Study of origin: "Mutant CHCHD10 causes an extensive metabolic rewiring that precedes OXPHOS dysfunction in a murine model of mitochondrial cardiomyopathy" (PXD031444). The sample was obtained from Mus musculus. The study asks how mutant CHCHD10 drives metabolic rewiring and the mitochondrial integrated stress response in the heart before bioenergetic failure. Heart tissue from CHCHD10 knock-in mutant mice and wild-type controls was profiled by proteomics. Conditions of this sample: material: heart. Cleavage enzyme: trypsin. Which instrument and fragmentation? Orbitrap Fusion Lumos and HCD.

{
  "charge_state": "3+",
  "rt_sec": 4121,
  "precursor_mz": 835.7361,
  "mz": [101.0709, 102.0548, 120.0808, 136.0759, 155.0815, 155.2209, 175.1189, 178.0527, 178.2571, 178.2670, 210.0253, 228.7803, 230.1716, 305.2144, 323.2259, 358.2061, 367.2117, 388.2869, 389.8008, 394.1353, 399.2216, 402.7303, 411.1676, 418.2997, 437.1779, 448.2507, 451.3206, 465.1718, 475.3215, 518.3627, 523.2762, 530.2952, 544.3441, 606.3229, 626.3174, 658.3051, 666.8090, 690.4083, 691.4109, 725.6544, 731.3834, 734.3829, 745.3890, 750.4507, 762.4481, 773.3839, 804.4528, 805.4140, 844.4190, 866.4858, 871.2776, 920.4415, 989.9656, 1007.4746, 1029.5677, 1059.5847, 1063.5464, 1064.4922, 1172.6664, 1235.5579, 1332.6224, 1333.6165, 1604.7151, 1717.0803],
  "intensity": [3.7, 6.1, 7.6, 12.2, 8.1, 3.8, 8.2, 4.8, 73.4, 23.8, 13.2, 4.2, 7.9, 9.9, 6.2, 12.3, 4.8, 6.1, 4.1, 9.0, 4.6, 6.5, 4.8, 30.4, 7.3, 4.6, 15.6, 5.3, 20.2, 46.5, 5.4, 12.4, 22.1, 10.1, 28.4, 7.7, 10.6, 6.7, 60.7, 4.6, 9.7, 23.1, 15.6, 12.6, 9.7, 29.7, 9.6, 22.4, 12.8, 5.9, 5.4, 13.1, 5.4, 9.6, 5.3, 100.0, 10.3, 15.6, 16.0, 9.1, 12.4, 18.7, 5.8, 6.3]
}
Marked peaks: 102.0548: Imm-E, 120.0808: Imm-F, 175.1189: y1, 305.2144: intact tag, 418.2997: b1, 448.2507: y4, 475.3215: b2, 606.3229: y6, 626.3174: b3, 658.3051: y15-NH3++, 666.8090: y15++, 734.3829: y8, 745.3890: a4, 773.3839: b4, 805.4140: y9, 844.4190: b5, 920.4415: y10, 1007.4746: y11, 1064.4922: y12, 1235.5579: y14, 1332.6224: y15, 1333.6165: y15 iso1
Peptide call: [+304.2071]-IGC[+47.9847]FALSEPGNGSDAGAASTTAR
Confidence: fairly high, 90%
Mods: a TMTpro tag on the N-terminus and trioxidation on C3 | Elemental formula: C96[13C]7H166N28[15N]2O40S | Monoisotopic mass: 2504.1774 Da | Cleavages seen: 15 of 22 | From protein: Short-chain specific acyl-CoA dehydrogenase, mitochondrial (Acads, Q07417) | Residues: 149-171 | Protein's organism: Mus musculus | Measured neutral mass: 2504.186 Da